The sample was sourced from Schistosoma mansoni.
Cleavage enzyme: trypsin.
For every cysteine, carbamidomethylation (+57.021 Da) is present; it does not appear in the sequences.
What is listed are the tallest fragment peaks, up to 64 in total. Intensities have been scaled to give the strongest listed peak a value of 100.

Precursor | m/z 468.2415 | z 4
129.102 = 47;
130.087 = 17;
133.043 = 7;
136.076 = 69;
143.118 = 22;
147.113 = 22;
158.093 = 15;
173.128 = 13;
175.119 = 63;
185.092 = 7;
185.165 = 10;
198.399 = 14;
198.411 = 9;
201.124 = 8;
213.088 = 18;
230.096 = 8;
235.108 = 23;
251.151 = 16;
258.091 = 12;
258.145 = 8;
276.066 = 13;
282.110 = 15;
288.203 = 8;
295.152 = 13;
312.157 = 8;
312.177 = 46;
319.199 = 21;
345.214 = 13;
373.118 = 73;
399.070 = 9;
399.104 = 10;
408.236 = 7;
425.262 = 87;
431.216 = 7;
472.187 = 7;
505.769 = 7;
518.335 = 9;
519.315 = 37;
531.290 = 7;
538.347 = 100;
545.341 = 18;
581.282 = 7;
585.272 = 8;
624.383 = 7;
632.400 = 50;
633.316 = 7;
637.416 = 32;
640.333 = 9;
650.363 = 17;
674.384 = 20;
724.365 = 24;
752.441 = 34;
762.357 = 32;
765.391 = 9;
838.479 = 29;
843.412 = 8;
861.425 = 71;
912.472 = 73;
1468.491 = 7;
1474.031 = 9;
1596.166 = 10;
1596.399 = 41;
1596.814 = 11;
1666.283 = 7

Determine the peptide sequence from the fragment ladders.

A neutral mass of 1868.937 Da follows from the precursor at m/z 468.2415 with charge 4+.

Starting from water plus a proton (19.018), the y series reads from the C-terminus:
y1 175.119: +156.101 = R
y2 312.177: +137.058 = H
y3 425.262: +113.085 = L/I
y4 538.347: +113.085 = L/I
y5 637.416: +99.069 = V
y6 752.441: +115.025 = D
y7 912.472: +160.031 = C(+57.02)
Beyond the last y ion, up to the whole peptide (MH+): 957.47 = a gap that this step does not resolve

The b-ion series, read from the N-terminus, with a start of 1.007 (one proton):
b? 633.316: +632.309 = a gap that this step does not resolve
b? 762.357: +129.041 = E
b? 861.425: +99.068 = V

From b 861.425, y 912.472 and the neutral mass: 97.05 = P

What the steps support is <632.309>EVPCDVLLHR; they leave the rest open. L is written for L/I.

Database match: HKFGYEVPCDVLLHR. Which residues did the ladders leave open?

HKFGY accounts for the 632.309 gap (calc. 632.307).
The peptide's calculated mass is 1868.936 Da.

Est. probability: 98%
Assigned peaks: immonium C(cam) 133.043 | immonium Y 136.076 | y1-NH3 158.093 | y1 175.119 | internal PC-CO 230.096 | internal LH 251.151 | internal PC 258.091 | internal CD 276.066 | y2-NH3 295.152 | y2 312.177 | internal PCD 373.118 | y3-NH3 408.236 | y3 425.262 | b7²⁺ 431.216 | internal VPCD 472.187 | y4 538.347 | internal PCDVL 585.272 | b5 633.316 | y5 637.416 | y6 752.441 | b6 762.357 | b7-H2O 843.412 | b7 861.425 | y7 912.472